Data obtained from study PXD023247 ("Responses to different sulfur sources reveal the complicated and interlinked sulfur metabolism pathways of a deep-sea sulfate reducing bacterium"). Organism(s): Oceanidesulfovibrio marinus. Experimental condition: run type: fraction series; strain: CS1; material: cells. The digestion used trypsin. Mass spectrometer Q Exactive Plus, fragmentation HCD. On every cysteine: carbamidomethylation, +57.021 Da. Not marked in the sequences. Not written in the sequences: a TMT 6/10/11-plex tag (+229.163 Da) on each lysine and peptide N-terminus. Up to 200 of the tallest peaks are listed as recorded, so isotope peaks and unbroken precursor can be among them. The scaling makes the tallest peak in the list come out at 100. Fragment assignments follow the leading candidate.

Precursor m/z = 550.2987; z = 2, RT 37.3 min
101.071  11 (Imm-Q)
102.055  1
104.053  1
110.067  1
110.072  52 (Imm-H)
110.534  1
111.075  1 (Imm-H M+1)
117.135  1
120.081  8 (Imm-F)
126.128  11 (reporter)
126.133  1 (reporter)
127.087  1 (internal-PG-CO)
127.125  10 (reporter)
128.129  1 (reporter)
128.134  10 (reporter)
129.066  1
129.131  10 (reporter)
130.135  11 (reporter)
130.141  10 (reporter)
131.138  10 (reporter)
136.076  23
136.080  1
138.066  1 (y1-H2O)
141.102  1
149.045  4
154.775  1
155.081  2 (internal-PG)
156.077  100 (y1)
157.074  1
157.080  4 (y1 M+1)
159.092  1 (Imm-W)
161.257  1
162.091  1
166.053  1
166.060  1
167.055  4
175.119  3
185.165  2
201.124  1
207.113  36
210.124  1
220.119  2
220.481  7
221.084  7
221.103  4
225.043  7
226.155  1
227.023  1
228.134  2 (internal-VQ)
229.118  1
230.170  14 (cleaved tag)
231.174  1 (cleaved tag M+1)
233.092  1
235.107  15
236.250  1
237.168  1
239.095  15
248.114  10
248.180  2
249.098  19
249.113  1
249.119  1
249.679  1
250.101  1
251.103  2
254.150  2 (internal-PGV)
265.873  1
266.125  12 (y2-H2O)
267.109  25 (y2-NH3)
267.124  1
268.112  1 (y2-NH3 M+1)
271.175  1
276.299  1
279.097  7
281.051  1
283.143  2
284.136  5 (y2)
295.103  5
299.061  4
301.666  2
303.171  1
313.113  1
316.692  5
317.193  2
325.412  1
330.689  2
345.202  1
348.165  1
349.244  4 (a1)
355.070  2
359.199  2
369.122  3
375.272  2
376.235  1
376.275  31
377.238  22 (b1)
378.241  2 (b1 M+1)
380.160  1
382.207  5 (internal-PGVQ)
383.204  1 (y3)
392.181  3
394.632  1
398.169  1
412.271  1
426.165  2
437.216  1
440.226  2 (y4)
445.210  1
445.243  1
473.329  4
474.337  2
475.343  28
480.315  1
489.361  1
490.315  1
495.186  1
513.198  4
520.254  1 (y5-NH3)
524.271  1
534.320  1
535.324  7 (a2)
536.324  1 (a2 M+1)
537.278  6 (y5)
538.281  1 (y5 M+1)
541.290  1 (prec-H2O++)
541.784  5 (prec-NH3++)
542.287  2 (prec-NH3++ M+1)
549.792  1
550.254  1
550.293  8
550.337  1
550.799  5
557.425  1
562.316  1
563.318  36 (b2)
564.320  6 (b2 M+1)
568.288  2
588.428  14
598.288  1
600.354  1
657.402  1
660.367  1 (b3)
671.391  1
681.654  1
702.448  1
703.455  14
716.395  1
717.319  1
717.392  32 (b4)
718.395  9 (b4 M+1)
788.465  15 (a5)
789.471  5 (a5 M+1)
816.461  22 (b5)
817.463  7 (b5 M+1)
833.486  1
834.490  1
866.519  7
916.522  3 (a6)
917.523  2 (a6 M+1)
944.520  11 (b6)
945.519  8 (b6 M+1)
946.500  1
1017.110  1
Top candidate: FWPGVQH - 99%
Theoretical neutral mass: 1098.5814 Da; Precursor error: +1.4 ppm; Protein match: Methionine--tRNA ligase (metG, A0ABX6NAD1); Location: 249-255; Organism: Oceanidesulfovibrio marinus; Neutral mass: 1098.583 Da; Termini: one end was not made by the enzyme